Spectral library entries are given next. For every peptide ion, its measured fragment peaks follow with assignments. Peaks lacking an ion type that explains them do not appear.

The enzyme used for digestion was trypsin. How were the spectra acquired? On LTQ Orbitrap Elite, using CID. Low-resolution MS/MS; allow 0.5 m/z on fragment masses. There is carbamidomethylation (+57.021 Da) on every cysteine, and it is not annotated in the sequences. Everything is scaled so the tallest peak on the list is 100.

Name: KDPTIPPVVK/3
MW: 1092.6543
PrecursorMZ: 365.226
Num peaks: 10
171.08 27 b3²⁺
269.24 23 b5-H2O²⁺
270.25 100 y5²⁺
326.76 35 y6²⁺ or b6²⁺
424.23 19 b4-H2O or y4-H2O
442.25 51 y4 or b4
539.34 80 y5
540.39 10 y5 M+1
555.34 43 b5
556.36 9 b5 M+1
Assignment confidence: 0.95